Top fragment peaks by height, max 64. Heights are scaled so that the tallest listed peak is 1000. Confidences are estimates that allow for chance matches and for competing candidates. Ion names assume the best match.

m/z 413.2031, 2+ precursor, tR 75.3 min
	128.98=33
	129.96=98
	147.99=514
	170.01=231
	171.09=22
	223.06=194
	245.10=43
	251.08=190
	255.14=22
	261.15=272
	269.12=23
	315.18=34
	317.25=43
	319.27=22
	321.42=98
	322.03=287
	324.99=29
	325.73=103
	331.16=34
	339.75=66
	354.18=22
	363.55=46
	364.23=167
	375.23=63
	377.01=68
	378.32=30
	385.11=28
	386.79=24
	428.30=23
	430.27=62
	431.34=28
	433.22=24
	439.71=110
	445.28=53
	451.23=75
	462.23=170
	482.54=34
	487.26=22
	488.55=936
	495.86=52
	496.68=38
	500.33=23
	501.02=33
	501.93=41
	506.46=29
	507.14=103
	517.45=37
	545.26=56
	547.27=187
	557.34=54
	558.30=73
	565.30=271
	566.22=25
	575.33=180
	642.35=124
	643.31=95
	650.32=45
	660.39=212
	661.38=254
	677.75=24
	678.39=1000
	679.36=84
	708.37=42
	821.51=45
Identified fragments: 678.39 (b6) | 147.99 (y1) | 261.15 (y2) | 565.30 (b5) | 661.38 (b6-17) | 660.39 (b6-18) | 223.06 (a2) | 251.08 (b2) | 547.27 (b5-18) | 575.33 (y5) | 462.23 (y4) | 364.23 (b3) | 679.36 (b6 iso1) | 451.23 (b4) | 558.30 (y5-17) | 375.23 (y3) | 557.34 (y5-18) | 445.28 (y4-17) | 650.32 (a6) | 566.22 (b5 iso1) | 433.22 (b4-18)
Best hit: SYISNIE (99%)
Modifications: none
Elemental formula: C36H56N8O14
Calculated monoisotopic mass: 824.3916 Da
Precursor mass error: +0.1 ppm
Matched intensity: 55%
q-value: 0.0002
Protein match: Ribosome-associated molecular chaperone sks2 (sks2, Q10284)
Location: 547-553
Order not shown by the fragments: S1-Y2

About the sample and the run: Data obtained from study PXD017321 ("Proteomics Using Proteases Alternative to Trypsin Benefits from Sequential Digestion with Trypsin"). Biological source: Schizosaccharomyces pombe OY26. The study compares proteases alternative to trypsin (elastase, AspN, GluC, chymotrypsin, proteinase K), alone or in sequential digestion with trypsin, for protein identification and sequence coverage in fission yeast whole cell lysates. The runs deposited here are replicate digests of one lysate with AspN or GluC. The protease here was Glu-C. Note that the data were acquired on LTQ Orbitrap Elite with CID fragmentation. Fragment tolerance: 0.5 m/z.